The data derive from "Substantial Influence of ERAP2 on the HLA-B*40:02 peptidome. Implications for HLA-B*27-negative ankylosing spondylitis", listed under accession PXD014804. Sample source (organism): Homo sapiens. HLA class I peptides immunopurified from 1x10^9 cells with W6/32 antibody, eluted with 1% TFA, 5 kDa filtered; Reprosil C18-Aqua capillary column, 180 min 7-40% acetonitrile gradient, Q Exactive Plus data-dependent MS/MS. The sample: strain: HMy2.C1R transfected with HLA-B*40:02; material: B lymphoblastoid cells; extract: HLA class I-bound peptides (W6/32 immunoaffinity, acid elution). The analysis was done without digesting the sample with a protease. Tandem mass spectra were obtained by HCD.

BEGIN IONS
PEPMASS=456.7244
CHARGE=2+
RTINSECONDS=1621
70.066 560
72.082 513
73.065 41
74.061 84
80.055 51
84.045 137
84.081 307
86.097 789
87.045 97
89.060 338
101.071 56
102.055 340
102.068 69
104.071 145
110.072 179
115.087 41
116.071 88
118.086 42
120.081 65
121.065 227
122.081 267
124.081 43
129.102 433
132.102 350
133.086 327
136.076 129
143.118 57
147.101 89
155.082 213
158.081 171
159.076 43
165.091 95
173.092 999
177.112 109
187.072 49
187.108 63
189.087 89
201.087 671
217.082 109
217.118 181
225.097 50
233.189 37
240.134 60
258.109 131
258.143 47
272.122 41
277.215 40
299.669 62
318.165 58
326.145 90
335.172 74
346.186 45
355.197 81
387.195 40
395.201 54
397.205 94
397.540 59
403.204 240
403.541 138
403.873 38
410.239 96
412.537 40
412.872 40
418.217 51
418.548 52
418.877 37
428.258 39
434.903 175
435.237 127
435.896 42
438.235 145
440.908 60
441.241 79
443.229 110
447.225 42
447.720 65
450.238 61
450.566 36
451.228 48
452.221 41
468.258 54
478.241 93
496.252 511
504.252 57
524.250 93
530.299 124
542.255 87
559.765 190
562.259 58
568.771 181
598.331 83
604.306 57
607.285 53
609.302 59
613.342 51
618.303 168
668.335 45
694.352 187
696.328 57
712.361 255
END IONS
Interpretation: AEGLSHTPT 0.90
Formula: C38H61N11O15
Mass error: -0.7 ppm
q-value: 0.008
Source protein: E3 ubiquitin-protein ligase pellino homolog 1 (PELI1, Q96FA3)
Protein positions: 256-264
Ions assigned: immonium P = 70.066 | immonium T = 74.061 | immonium E-18 = 84.045 | immonium L/I = 86.097 | y1-18 = 102.055 | immonium H = 110.072 | a2 = 173.092 | b2 = 201.087 | y2 = 217.118 | internal-GLS-18 = 240.134 | b3 = 258.109 | internal-GLS = 258.143 | y3 = 318.165 | internal-SHT = 326.145 | internal-GLSH = 395.201 | parent-18^2 = 447.720 | y5-18 = 524.250 | y5 = 542.255 | a7 = 668.335 | y7-18 = 694.352 | b7 = 696.328 | y7 = 712.361